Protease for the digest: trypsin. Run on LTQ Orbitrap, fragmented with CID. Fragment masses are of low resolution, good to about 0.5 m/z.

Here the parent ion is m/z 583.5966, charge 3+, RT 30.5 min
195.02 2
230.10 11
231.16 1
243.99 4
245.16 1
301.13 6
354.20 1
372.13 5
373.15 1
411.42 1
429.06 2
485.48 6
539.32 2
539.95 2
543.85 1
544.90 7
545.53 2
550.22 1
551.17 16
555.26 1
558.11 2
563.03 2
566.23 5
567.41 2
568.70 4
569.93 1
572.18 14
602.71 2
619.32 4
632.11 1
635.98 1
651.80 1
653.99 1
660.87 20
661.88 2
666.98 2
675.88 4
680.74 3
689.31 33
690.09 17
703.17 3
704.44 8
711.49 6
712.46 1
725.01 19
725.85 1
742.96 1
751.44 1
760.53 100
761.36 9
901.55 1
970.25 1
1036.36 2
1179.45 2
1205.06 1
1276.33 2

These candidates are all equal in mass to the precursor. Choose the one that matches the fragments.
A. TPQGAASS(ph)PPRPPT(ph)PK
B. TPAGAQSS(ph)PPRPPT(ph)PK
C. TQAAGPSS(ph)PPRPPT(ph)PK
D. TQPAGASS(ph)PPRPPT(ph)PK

C fits best.

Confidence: 90%
Also possible: TQAAGPS(ph)SPPRPPT(ph)PK (confidence 5%)
Ion assignments (best match): {"b2": 230.10, "b3": 301.13, "b4": 372.13, "b4 13C": 373.15, "y8++": 485.48, "precursor-H3PO4+++": 551.17, "b11++": 566.23, "y9++": 568.70, "y5": 619.32, "y11++": 660.87, "y13-H3PO4++": 675.88, "y12++": 689.31, "b14-H3PO4++": 704.44, "y14-H3PO4++": 711.49, "y13++": 725.01, "y14++": 760.53}